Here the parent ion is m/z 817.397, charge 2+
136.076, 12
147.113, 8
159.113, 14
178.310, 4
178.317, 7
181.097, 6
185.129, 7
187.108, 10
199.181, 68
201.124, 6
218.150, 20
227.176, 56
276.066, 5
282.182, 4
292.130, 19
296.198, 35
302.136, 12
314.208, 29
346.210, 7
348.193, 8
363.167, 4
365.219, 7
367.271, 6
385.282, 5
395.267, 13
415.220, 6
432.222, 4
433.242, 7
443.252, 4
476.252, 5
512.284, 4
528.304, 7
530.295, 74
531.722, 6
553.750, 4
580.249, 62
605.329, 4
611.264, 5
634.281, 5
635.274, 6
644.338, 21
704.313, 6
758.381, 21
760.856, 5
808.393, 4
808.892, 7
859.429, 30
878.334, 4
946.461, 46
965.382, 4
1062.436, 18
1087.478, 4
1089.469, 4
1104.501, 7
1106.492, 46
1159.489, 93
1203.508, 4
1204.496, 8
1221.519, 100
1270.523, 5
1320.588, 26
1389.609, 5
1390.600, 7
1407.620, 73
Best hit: ILSVDC(cam)STNNPSQAK (99%)
Formula: C66H112N20O26S | Calculated mass: 1632.7777 Da | Bond coverage: 14 of 14 | Protein match: Clusterin (CLU, P10909) | Position in protein: 308-322 | Precursor neutral mass: 1632.779 Da
Matched peaks: y1 = 147.113; internal SV-CO = 159.113; internal SV = 187.108; a2 = 199.181; y2-NH3 = 201.124; y2 = 218.150; b2 = 227.176; internal DC(cam) = 276.066; b3-H2O = 296.198; internal SVD = 302.136; b3 = 314.208; y3 = 346.210; b4-H2O = 395.267; internal LSVD = 415.220; y4 = 433.242; y5-H2O = 512.284; b5 = 528.304; y5 = 530.295; y10++ = 553.750; y11++ = 611.264; y6 = 644.338; y13++ = 704.313; y7 = 758.381; y14++ = 760.856; p-H2O++ = 808.393; p-NH3++ = 808.892; y8 = 859.429; y9 = 946.461; b10-NH3 = 1087.478; y10-NH3 = 1089.469; b10 = 1104.501; y10 = 1106.492; y11-H2O = 1203.508; y11-NH3 = 1204.496; y11 = 1221.519; y12 = 1320.588; y13-H2O = 1389.609; y13-NH3 = 1390.600; y13 = 1407.620

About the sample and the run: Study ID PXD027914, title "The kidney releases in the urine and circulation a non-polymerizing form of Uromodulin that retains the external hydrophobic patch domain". Biological source: Homo sapiens. Conditions of this sample: method: Orbitrap Fusion Lumos, trypsin digest, EThcD. Peptides were generated by digestion with trypsin. The method of fragmentation was HCD.